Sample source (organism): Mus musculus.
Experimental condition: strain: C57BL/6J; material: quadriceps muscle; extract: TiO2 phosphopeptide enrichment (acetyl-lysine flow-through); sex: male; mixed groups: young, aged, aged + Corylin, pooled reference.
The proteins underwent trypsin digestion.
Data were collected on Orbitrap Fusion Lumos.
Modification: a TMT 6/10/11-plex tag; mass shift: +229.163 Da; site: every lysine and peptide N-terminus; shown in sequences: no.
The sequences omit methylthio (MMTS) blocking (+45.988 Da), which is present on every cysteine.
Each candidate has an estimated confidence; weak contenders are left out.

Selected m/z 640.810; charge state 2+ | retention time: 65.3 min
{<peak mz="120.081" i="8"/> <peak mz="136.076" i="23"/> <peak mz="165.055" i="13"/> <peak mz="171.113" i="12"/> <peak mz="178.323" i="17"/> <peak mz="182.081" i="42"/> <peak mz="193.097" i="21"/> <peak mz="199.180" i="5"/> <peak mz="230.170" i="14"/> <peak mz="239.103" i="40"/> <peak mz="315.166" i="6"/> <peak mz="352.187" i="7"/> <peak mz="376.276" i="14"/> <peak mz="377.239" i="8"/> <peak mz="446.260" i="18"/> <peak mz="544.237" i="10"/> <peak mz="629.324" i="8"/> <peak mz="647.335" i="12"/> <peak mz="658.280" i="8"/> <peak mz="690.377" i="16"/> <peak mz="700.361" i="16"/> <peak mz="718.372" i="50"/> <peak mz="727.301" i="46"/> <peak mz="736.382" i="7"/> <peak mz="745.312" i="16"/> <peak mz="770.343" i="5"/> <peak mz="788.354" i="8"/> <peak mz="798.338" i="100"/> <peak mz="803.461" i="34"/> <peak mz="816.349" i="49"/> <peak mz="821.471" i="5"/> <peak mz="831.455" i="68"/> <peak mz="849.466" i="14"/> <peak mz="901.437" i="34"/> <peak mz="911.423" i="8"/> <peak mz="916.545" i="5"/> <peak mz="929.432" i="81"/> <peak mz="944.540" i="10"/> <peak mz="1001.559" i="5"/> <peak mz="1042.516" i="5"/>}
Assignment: FS(ph)GGSAIIGY
Estimated probability: 99%
Mods: phosphorylation on S2 | Matched intensity: 79% | Bonds covered: 8 of 9 | Source protein: Myomesin 2 (Myom2, Q14BI5) | Observed mass: 1279.605 Da | Specificity: one end was not made by the enzyme | Order not fixed by the main ion series: none
Annotation:
{<peak mz="120.081" i="8"/> [Imm-F] <peak mz="136.076" i="23"/> [Imm-Y] <peak mz="165.055" i="13"/> [n/a] <peak mz="171.113" i="12"/> [internal-IG] <peak mz="178.323" i="17"/> [n/a] <peak mz="182.081" i="42"/> [y1] <peak mz="193.097" i="21"/> [n/a] <peak mz="199.180" i="5"/> [n/a] <peak mz="230.170" i="14"/> [cleaved tag] <peak mz="239.103" i="40"/> [y2] <peak mz="315.166" i="6"/> [n/a] <peak mz="352.187" i="7"/> [y3] <peak mz="376.276" i="14"/> [n/a] <peak mz="377.239" i="8"/> [b1] <peak mz="446.260" i="18"/> [b2-H3PO4] <peak mz="544.237" i="10"/> [b2] <peak mz="629.324" i="8"/> [n/a] <peak mz="647.335" i="12"/> [b5-H3PO4] <peak mz="658.280" i="8"/> [b4] <peak mz="690.377" i="16"/> [n/a] <peak mz="700.361" i="16"/> [n/a] <peak mz="718.372" i="50"/> [b6-H3PO4] <peak mz="727.301" i="46"/> [b5-H2O] <peak mz="736.382" i="7"/> [n/a] <peak mz="745.312" i="16"/> [b5] <peak mz="770.343" i="5"/> [n/a] <peak mz="788.354" i="8"/> [a6] <peak mz="798.338" i="100"/> [b6-H2O] <peak mz="803.461" i="34"/> [n/a] <peak mz="816.349" i="49"/> [b6] <peak mz="821.471" i="5"/> [n/a] <peak mz="831.455" i="68"/> [b7-H3PO4] <peak mz="849.466" i="14"/> [n/a] <peak mz="901.437" i="34"/> [a7] <peak mz="911.423" i="8"/> [b7-H2O] <peak mz="916.545" i="5"/> [n/a] <peak mz="929.432" i="81"/> [b7] <peak mz="944.540" i="10"/> [b8-H3PO4] <peak mz="1001.559" i="5"/> [b9-H3PO4] <peak mz="1042.516" i="5"/> [b8]}